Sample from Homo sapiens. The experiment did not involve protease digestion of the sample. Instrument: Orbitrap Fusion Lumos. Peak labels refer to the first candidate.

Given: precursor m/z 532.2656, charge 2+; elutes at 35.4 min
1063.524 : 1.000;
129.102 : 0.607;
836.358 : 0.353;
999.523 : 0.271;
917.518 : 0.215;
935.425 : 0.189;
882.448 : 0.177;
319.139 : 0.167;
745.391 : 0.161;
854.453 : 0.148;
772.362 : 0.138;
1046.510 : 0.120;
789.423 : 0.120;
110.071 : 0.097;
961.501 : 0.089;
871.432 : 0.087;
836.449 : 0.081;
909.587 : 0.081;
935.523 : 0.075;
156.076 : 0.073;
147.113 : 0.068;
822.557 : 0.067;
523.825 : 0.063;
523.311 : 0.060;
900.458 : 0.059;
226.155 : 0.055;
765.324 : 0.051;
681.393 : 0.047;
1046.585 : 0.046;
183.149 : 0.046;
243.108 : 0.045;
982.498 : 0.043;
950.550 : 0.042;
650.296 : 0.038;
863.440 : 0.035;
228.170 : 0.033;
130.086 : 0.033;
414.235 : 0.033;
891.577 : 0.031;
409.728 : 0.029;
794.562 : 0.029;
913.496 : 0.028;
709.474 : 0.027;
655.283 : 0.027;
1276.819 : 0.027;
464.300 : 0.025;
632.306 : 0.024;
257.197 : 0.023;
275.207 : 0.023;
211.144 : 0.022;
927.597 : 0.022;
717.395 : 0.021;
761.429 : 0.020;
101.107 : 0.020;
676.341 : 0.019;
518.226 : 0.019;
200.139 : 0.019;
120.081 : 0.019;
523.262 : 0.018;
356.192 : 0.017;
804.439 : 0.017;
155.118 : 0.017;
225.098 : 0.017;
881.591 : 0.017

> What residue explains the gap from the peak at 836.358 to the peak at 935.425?
The peaks are 99.067 apart, matching valine (V) with residue mass 99.068.

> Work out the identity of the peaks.
mz,ion
319.139,y2 +HY
650.296,y5 +M(+15.99)AL
765.324,y6 +D
836.358,y7 +A
935.425,y8 +V
228.170,b2 +KV
414.235,b4 +AD
632.306,b6 +M(+15.99)A
745.391,b7 +L
882.448,b8 +H
772.362,y7-CH4SO
871.432,y8-CH4SO
211.144,b2-NH3
681.393,b7-CH4SO
101.107,a1
717.395,a7
854.453,a8
523.262,precursor-H2O++
1063.524,precursor
110.071,immonium H

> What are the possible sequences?
KVADM(+15.99)ALHY (prob. 99%)
Apparently also in the isolation window: RTLPKILSH/2 at m/z 532.83, with y1 156.076, y2 243.108, y3 356.192, b6 709.474, b7 822.557, b8 909.587